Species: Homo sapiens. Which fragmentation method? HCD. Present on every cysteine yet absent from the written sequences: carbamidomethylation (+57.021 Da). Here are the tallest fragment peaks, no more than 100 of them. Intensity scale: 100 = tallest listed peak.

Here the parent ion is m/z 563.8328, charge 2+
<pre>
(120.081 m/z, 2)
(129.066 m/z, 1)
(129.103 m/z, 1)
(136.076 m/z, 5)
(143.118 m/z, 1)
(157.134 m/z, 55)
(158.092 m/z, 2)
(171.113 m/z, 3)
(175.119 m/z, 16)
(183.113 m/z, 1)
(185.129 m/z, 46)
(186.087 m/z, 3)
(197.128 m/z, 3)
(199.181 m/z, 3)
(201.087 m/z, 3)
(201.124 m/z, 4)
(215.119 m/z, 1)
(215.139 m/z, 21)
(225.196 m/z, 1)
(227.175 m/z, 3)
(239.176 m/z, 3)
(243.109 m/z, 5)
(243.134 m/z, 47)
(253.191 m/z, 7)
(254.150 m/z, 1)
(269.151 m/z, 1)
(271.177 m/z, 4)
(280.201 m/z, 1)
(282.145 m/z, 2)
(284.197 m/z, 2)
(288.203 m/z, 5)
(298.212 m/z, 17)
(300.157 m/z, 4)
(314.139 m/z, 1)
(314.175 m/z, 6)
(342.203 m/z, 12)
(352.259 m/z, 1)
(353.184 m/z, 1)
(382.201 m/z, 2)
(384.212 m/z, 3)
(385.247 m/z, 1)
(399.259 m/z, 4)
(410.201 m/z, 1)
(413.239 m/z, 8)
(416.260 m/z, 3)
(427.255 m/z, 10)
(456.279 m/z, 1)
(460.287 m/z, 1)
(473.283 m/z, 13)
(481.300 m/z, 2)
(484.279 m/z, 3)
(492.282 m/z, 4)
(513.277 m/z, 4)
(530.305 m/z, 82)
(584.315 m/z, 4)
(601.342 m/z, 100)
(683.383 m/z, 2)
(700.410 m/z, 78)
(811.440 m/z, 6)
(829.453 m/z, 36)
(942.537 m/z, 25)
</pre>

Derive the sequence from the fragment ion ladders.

The precursor, m/z 563.8328 with charge state 2+, has neutral mass 1125.651 Da.

y series (read from the C-terminus; start 19.018, water plus a proton):
y1 175.119: +156.101 = R
y2 288.203: +113.084 = L/I
y3 416.260: +128.057 = Q
y4 473.283: +57.023 = G
y5 530.305: +57.022 = G
y6 601.342: +71.037 = A
y7 700.410: +99.068 = V
y8 829.453: +129.043 = E
y9 942.537: +113.084 = L/I
Subtracting the last y ion from MH+: 184.12 = a gap that may be A + L/I (this step gives no order)

b ladder as read from the N-terminus, with a proton (1.007) as the base:
b2 185.129: +184.122 = a gap that may be A + L/I (this step gives no order)
b3 298.212: +113.083 = L/I
b4 427.255: +129.043 = E

What the steps support is (184.122 Da)LEVAGGQLR; they leave the rest open. L is written for L/I.

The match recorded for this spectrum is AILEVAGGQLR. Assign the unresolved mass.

AI weighs 184.121, for the gap of 184.122.
The whole peptide comes to 1125.651 Da, against 1125.651 measured.

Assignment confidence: confident, 99%
Fragment ions:
- 129.07: int. AG
- 143.12: int. VA-CO
- 157.13: a2
- 158.09: y1-NH3
- 171.11: int. VA
- 175.12: y1
- 185.13: b2
- 186.09: int. GQ
- 199.18: int. IL-CO
- 215.14: int. LE-CO
- 227.18: int. IL
- 243.11: int. GGQ
- 243.13: int. LE
- 271.18: y2-NH3
- 280.20: b3-H2O
- 282.15: int. EVA-H2O
- 288.20: y2
- 298.21: b3
- 300.16: int. EVA
- 342.20: int. LEV
- 399.26: a4
- 413.24: int. LEVA
- 416.26: y3
- 427.26: b4
- 473.28: y4
- 513.28: y5-NH3
- 530.31: y5
- 584.32: y6-NH3
- 601.34: y6
- 683.38: y7-NH3
- 700.41: y7
- 811.44: y8-H2O
- 829.45: y8
- 942.54: y9